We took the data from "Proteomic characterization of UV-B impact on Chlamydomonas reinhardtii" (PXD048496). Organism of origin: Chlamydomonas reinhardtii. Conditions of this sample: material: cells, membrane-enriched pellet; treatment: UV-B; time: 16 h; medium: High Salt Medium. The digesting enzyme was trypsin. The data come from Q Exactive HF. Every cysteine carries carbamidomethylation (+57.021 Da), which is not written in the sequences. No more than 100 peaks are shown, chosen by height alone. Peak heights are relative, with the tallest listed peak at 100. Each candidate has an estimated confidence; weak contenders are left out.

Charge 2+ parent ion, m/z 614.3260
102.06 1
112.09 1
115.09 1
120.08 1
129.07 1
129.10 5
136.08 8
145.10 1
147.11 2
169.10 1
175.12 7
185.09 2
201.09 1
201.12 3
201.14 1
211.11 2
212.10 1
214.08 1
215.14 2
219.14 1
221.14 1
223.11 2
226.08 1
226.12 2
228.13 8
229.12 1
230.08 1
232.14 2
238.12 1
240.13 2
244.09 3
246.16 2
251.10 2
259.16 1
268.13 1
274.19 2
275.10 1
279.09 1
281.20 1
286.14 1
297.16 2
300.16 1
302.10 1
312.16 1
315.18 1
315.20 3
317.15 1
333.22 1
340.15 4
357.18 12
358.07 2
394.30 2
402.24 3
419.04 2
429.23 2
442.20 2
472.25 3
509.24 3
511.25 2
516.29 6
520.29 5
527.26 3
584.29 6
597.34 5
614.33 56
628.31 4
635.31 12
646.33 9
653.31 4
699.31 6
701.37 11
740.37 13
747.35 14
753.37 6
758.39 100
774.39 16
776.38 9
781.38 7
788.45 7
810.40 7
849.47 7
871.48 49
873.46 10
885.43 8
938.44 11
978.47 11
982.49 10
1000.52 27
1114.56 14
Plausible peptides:
* LNELGGQNGIGR (0.99)
PTMs: none; Molecular formula: C50H86N18O18; Calculated monoisotopic mass: 1226.6367 Da; Precursor error: +0.6 ppm; Share of listed intensity explained: 43%; Bonds covered: 9 of 11; Taxon: Chlamydomonas reinhardtii
What each peak is:
y1 +R: 175.12
y2 +G: 232.14
y4 +GI: 402.24
y5 +N: 516.29
y7 +GQ: 701.37
y8 +G: 758.39
y9 +L: 871.48
y10 +E: 1000.52
y11 +N: 1114.56
b2 +LN: 228.13
b3 +E: 357.18
b2-NH3: 211.11
b3-NH3: 340.15
int(NE-H2O): 226.08
int(NE): 244.09
immonium E: 102.06
immonium R-NH3: 112.09